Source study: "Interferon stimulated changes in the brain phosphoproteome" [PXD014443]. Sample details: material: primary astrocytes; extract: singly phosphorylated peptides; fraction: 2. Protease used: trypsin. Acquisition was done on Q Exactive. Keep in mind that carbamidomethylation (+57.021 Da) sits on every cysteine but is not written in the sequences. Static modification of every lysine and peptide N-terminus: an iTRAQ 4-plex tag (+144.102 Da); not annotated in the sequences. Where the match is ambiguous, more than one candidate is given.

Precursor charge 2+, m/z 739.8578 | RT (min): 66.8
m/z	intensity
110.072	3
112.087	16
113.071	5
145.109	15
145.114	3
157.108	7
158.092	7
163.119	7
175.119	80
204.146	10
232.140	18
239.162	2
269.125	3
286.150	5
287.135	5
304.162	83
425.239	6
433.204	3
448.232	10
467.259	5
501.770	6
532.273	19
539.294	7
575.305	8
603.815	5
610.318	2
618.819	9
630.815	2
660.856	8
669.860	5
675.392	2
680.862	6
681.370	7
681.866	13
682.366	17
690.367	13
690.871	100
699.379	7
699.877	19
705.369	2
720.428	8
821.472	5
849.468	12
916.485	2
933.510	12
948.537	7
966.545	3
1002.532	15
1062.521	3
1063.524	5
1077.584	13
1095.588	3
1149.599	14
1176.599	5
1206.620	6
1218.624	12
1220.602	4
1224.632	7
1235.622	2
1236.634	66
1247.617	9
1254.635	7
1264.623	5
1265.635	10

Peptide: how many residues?
The peptide is 9 residues long.

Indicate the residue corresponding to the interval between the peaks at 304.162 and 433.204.
The distance between the peaks is 129.042, which fits the residue mass of glutamate (E), 129.043.

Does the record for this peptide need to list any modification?
Yes. To report: phosphorylation on S3.

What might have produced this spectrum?
1) SFS(ph)KEVEER, 99%

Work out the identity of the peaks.
- 112.087: immonium R-NH3
- 145.109: whole tag
- 157.108: y1-H2O
- 158.092: y1-NH3
- 175.119: y1
- 204.146: a1
- 232.140: b1
- 286.150: y2-H2O
- 287.135: y2-NH3
- 304.162: y2
- 425.239: b5-H3PO4 2+
- 433.204: y3
- 448.232: b3-H3PO4
- 467.259: y6 2+
- 501.770: y7-H3PO4 2+
- 532.273: y4
- 539.294: b7-H3PO4 2+
- 575.305: y8-H3PO4 2+
- 603.815: b8-H3PO4 2+
- 690.871: precursor-H3PO4 2+
- 720.428: b4-H3PO4
- 849.468: b5-H3PO4
- 916.485: y6-NH3
- 933.510: y6
- 948.537: b6-H3PO4
- 1002.532: y7-H3PO4
- 1077.584: b7-H3PO4
- 1149.599: y8-H3PO4
- 1206.620: b8-H3PO4

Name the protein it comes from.
Eukaryotic translation initiation factor 4 gamma 1 (Eif4g1, Q6NZJ6), residues 1187 to 1195.

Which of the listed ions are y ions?
y1, y2, y3, y4 and y6.

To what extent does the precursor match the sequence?
Calc. m/z 739.8602, error -3.2 ppm.